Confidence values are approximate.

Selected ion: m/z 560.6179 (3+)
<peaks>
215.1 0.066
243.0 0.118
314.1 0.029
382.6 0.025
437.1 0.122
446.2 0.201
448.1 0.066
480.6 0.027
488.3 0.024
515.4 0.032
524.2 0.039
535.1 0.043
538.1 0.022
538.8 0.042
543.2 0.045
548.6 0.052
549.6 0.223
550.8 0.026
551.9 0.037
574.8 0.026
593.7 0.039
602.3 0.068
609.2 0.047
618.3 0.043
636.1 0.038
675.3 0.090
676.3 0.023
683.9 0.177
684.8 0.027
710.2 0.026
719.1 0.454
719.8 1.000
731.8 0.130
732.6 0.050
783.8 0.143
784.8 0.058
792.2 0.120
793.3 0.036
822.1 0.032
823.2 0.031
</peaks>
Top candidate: IEAYQDTLYAHSLR
Assignment confidence: probable, 90%
Molecular formula: C75H114N20O24
Calculated mass: 1678.8315 Da
Precursor error: +0.2 ppm
Cleavages seen: 5 of 13
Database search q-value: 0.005
Observed mass: 1678.832 Da
Order taken from the database: Q5-Y9, A10-R14
Peak labels:
<peaks>
215.1 0.066 = a2
243.0 0.118 = b2
314.1 0.029 = b3
382.6 0.025 = unknown
437.1 0.122 = unknown
446.2 0.201 = unknown
448.1 0.066 = unknown
480.6 0.027 = unknown
488.3 0.024 = unknown
515.4 0.032 = unknown
524.2 0.039 = unknown
535.1 0.043 = unknown
538.1 0.022 = unknown
538.8 0.042 = unknown
543.2 0.045 = unknown
548.6 0.052 = unknown
549.6 0.223 = b9^2+
550.8 0.026 = unknown
551.9 0.037 = unknown
574.8 0.026 = unknown
593.7 0.039 = unknown
602.3 0.068 = y10^2+
609.2 0.047 = unknown
618.3 0.043 = unknown
636.1 0.038 = unknown
675.3 0.090 = y11-NH3^2+ or y11-H2O^2+
676.3 0.023 = unknown
683.9 0.177 = y11^2+
684.8 0.027 = unknown
710.2 0.026 = unknown
719.1 0.454 = unknown
719.8 1.000 = y12^2+
731.8 0.130 = unknown
732.6 0.050 = unknown
783.8 0.143 = y13^2+
784.8 0.058 = unknown
792.2 0.120 = unknown
793.3 0.036 = unknown
822.1 0.032 = unknown
823.2 0.031 = unknown
</peaks>

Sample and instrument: Cleavage enzyme: trypsin. Note that fragmentation was by CID. MS2 resolution: low (0.5 m/z tolerance).